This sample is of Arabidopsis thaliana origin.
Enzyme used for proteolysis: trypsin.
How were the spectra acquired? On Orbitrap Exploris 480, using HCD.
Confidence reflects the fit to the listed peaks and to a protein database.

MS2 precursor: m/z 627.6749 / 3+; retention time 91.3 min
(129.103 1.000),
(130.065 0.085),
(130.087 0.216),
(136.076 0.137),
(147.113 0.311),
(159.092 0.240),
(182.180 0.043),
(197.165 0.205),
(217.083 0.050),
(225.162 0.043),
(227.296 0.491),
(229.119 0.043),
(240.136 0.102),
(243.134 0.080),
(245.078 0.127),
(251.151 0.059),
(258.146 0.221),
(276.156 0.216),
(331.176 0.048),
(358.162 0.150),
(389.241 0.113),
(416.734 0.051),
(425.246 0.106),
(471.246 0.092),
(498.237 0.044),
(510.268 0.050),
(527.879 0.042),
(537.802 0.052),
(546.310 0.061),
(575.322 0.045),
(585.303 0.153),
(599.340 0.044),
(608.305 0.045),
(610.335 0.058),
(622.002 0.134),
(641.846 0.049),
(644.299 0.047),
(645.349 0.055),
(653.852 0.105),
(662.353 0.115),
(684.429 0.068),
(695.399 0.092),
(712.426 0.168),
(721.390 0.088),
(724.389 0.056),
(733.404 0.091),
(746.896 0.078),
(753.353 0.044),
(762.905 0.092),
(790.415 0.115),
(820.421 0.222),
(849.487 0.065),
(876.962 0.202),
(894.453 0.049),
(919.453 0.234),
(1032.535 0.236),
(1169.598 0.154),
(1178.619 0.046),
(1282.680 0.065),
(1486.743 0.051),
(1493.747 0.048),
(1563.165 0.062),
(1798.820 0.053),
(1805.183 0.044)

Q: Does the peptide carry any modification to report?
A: No reportable modification.

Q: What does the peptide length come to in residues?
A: 15 residues.

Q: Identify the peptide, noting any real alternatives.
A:
#1 KIDELLHLEQSWLEK (85%)
#2 KIDELLHLEQSWIEK (10%)

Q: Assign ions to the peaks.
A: {"147.113": "y1", "276.156": "y2", "389.241": "y3", "575.322": "y4", "662.353": "y5", "790.415": "y6", "919.453": "y7", "1032.535": "y8", "1169.598": "y9", "585.303": "y9++", "1282.680": "y10", "641.846": "y10++", "762.905": "y12++", "820.421": "y13++", "876.962": "y14++", "599.340": "b5", "712.426": "b6", "849.487": "b7", "425.246": "b7++", "546.310": "b9++", "610.335": "b10++", "653.852": "b11++", "746.896": "b12++", "129.103": "y1-H2O", "130.087": "y1-NH3", "258.146": "y2-H2O", "225.162": "b2-NH3", "695.399": "b6-NH3", "416.734": "b7-NH3++", "537.802": "b9-NH3++", "645.349": "b11-NH3++", "684.429": "a6", "622.002": "prec-NH3+++", "217.083": "int DE-CO", "229.119": "int ID", "243.134": "int EL", "245.078": "int DE", "251.151": "int LH", "358.162": "int IDE", "471.246": "int IDEL", "159.092": "immonium W"}

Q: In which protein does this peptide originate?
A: Putative WEB family protein At1g65010, chloroplastic (At1g65010, F4I8B9), residues 1101 to 1115 (shared; other genes: 5).

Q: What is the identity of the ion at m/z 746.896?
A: m/z 746.896 represents b12++, namely the first 12 residues (KIDELLHLEQSW), charge 2+.

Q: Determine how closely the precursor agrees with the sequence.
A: With a calculated m/z of 627.6754, the error comes to -0.8 ppm.

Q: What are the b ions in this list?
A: b5, b6, b7, b9, b10, b11 and b12.